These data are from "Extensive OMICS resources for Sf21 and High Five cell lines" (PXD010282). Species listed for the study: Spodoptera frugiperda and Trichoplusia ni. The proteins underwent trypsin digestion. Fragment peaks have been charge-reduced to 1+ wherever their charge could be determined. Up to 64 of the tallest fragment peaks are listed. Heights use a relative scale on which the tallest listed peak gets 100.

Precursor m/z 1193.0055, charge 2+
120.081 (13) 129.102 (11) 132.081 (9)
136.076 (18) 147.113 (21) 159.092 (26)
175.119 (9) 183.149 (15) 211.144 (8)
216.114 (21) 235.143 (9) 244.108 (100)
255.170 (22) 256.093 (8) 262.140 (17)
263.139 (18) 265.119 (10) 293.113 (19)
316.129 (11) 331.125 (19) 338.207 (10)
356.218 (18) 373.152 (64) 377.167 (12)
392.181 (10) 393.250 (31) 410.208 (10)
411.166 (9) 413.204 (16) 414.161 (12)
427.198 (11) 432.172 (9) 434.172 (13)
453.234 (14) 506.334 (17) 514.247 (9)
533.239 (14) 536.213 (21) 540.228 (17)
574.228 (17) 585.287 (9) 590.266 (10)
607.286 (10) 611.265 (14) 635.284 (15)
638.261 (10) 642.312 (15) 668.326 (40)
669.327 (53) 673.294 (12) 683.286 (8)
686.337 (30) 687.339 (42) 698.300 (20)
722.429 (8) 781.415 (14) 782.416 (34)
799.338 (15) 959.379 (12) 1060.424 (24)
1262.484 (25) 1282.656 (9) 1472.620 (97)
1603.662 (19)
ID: GWEYVFMPISDTC(cam)TSAYDDK [99%]
PTMs: carbamidomethylation on C13
Theoretical neutral mass: 2383.9977 Da
Backbone bonds with an ion: 15 of 19
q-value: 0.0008
Residues whose order the peaks leave open: G1-W2, P8-I9, S10-D11, C13-T14
Fragment assignments: {"imm(F)": 120.081, "y1-18": 129.102, "imm(Y)": 136.076, "y1": 147.113, "imm(W)": 159.092, "int(PI-28)": 183.149, "int(PI)": 211.144, "a2": 216.114, "int(YV-28)": 235.143, "b2": 244.108, "y2": 262.140, "int(YV)": 263.139, "int(EY-28)": 265.119, "int(EY)": 293.113, "int(WE)": 316.129, "b3": 373.152, "y3": 377.167, "int(EYV)": 392.181, "int(YVF)": 410.208, "int(PISD)": 413.204, "int(PISDT)": 514.247, "b4": 536.213, "y4": 540.228, "a5": 607.286, "y5": 611.265, "b5": 635.284, "y6": 698.300, "y8": 959.379, "y9": 1060.424, "y11": 1262.484, "y13": 1472.620, "y14": 1603.662}